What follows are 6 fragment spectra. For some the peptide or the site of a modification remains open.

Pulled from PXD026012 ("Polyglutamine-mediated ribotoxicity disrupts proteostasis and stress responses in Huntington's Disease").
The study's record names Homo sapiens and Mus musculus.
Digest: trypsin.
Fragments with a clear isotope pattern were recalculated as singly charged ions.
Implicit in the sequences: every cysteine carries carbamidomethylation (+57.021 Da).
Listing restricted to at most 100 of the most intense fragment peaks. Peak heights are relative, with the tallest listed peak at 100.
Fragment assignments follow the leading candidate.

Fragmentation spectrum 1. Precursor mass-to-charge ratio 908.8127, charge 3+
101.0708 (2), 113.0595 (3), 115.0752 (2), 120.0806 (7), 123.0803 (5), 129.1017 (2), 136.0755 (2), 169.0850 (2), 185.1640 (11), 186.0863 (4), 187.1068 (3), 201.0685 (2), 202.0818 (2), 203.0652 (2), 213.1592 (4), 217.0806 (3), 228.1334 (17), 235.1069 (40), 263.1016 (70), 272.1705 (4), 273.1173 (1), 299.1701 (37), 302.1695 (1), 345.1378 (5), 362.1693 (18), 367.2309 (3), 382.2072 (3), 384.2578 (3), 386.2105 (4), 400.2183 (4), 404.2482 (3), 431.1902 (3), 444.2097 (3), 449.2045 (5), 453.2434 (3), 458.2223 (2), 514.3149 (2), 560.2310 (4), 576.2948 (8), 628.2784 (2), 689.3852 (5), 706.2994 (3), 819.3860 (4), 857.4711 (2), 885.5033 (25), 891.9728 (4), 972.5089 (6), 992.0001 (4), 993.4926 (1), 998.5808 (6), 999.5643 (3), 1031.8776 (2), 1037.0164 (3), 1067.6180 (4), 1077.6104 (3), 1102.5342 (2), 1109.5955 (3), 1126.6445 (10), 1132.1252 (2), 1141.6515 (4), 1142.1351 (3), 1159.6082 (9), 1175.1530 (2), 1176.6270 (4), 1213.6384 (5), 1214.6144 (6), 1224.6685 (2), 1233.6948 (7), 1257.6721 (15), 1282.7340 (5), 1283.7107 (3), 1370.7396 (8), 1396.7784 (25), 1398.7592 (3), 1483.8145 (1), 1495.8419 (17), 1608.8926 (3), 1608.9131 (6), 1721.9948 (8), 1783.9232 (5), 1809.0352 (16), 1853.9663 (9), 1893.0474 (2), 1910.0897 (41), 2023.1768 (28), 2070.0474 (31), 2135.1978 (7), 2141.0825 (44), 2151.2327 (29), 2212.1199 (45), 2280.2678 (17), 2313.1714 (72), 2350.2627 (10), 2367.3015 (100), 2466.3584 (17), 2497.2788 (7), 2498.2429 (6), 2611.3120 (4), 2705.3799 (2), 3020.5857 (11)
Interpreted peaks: no ion series assigned
Candidate: not identified

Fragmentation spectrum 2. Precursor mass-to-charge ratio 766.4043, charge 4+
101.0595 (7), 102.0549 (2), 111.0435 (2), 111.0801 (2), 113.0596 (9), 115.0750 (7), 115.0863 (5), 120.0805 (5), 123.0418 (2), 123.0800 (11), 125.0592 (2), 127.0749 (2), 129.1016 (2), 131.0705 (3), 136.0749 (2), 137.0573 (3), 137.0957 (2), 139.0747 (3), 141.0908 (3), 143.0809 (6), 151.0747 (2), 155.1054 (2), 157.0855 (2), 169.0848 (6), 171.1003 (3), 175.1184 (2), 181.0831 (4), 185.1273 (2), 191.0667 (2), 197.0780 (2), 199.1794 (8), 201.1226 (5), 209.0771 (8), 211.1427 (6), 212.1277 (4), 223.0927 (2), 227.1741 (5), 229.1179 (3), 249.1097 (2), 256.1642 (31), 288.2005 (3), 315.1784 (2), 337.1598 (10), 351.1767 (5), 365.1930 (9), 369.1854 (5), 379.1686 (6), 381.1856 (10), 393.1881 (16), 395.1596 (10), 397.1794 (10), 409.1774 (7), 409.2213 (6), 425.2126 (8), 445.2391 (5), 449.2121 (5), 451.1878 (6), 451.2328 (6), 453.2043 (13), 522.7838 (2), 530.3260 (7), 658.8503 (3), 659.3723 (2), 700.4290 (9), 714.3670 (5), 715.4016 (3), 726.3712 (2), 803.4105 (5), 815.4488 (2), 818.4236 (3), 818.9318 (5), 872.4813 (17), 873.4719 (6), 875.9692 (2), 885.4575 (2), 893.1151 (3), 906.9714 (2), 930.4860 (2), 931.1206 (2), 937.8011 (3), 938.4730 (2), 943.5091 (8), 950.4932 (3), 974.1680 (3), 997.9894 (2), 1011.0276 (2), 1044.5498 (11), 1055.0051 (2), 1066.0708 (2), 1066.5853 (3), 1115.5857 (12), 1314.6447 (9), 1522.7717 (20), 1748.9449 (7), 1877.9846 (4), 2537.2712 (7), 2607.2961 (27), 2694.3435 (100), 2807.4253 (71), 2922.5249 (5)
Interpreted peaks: no ion series assigned
Candidate: unidentified

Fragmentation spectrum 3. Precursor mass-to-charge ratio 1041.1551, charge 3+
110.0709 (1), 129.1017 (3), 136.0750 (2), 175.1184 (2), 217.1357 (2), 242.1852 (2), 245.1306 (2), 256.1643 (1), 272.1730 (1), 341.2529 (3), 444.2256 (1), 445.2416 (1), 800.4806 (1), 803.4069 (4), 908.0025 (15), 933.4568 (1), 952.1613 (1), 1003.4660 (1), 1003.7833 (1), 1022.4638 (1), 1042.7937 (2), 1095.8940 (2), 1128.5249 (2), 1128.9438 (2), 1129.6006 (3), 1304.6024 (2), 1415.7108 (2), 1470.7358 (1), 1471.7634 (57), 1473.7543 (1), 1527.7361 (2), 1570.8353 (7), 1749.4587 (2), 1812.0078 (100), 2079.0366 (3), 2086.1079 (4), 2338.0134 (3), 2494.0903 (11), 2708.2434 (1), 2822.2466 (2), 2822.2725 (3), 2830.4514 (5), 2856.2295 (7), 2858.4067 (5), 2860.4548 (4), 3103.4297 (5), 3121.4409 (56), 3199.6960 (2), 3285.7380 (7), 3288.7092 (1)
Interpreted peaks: no ion series assigned
Candidate: none found

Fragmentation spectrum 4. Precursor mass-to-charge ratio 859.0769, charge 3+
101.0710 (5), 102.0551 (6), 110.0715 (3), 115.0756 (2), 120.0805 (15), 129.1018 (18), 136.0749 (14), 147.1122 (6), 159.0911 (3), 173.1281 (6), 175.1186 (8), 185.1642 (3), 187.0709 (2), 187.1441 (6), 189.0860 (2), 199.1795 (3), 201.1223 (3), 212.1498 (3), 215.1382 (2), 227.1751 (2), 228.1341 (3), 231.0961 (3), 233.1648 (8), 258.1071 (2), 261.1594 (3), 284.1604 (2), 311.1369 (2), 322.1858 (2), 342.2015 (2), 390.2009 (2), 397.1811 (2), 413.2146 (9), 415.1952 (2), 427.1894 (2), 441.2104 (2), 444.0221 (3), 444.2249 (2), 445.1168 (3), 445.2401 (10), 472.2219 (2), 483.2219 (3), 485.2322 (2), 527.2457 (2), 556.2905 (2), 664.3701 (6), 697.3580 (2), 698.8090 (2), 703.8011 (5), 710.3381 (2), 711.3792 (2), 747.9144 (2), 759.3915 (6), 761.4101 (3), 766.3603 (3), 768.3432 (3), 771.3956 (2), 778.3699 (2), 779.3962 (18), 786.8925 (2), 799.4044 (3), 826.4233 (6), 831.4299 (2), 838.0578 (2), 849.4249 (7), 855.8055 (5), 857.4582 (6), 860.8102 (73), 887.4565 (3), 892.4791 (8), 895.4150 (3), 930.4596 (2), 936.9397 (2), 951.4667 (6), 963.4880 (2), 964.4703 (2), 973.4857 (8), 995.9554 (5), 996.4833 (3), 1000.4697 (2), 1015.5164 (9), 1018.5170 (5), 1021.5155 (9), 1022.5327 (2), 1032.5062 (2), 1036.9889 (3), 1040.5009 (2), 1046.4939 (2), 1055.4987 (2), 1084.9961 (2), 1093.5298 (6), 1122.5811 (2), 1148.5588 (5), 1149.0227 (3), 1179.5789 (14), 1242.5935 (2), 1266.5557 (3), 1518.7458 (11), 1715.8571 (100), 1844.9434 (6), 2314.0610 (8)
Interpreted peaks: 101.0710 = immonium Q, 102.0551 = immonium E, 120.0805 = immonium F, 136.0749 = immonium Y, 175.1186 = y1, 233.1648 = a2, 261.1594 = b2, 322.1858 = y2, 390.2009 = b3, 664.3701 = y5, 710.3381 = y12-H2O 2+, 768.3432 = b13-H2O 2+, 779.3962 = y6, 892.4791 = y7, 951.4667 = b7, 1021.5155 = y8, 1122.5811 = y9, 1149.0227 = y19-NH3 2+, 1179.5789 = y10, 1266.5557 = b10, 2314.0610 = y19
Candidate: LFEYRNQGEEEGTEIDTLQFR with an M+1 precursor, near certain, 99%
PTMs: none
Intensity explained: 24%
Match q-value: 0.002
Residues whose order the peaks leave open: L1-F2, Y4-Q7, G8-E10, T17-Q19

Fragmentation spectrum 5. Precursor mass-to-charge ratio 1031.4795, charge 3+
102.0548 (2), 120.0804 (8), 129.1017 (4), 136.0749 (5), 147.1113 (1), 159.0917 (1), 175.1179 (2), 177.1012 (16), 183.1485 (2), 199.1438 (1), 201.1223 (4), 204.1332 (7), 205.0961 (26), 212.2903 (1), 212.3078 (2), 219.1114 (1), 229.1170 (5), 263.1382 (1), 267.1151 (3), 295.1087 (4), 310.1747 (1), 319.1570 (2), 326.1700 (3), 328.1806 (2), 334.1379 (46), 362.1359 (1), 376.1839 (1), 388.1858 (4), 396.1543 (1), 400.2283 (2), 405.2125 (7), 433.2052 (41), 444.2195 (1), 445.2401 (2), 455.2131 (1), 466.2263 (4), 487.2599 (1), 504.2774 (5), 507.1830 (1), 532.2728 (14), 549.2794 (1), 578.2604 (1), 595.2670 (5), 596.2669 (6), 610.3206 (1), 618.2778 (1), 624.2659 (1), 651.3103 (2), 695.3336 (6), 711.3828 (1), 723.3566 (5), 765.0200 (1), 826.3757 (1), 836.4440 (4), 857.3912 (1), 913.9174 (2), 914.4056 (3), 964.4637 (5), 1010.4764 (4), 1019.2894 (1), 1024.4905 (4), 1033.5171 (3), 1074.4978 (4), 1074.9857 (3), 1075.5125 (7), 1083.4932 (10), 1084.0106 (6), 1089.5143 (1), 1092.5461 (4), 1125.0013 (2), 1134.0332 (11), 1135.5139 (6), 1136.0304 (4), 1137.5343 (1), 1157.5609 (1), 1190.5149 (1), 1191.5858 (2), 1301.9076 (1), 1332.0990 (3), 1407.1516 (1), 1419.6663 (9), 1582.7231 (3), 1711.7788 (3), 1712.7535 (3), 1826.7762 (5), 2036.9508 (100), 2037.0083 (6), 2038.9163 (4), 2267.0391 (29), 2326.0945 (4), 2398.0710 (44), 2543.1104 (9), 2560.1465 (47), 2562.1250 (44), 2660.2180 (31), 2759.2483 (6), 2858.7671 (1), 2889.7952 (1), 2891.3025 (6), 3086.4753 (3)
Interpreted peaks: no ion series assigned
Candidate: no confident match

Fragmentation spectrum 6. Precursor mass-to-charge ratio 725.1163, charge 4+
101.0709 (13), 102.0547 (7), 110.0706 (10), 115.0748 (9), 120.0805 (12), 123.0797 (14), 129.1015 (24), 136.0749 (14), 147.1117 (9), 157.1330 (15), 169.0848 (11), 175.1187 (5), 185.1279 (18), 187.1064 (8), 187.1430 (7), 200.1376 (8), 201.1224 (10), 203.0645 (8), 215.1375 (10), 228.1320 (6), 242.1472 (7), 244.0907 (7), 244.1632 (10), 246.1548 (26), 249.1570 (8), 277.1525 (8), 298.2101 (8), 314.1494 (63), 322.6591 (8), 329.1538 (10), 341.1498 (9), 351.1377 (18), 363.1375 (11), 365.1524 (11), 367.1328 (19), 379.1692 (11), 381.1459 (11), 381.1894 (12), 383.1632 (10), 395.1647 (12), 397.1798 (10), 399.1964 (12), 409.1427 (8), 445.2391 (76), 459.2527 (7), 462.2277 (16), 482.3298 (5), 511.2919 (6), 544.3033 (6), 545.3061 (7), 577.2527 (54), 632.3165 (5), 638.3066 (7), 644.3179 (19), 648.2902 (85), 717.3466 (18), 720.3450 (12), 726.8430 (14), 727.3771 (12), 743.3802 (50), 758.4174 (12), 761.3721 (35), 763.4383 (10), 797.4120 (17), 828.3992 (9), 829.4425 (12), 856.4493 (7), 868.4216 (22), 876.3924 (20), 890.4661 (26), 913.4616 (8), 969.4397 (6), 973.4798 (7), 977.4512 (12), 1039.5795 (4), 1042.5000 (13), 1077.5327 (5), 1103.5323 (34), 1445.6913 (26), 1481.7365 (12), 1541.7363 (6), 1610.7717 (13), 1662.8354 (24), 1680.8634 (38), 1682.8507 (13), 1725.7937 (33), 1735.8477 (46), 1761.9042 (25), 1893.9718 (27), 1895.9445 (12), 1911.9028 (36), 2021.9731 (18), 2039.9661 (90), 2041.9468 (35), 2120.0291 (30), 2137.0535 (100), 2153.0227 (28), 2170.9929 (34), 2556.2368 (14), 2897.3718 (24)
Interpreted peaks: 101.0709 = immonium Q, 157.1330 = a2, 175.1187 = y1, 185.1279 = b2, 246.1548 = y2, 298.2101 = b3, 329.1538 = internal GDR, 381.1894 = y7 2+, 462.2277 = y4, 482.3298 = b5, 577.2527 = y5, 648.2902 = y6, 761.3721 = y7, 797.4120 = b14 2+, 876.3924 = y8, 890.4661 = b16 2+, 1662.8354 = b15-H2O, 1680.8634 = b15, 1761.9042 = b16-H2O, 1893.9718 = b17, 2120.0291 = b19-NH3, 2137.0535 = b19
Candidate: ALLALAK(+68.03)GDRCQDLSVNQDLADTDAR, toss-up, 40%; anything else, toss-up, 60%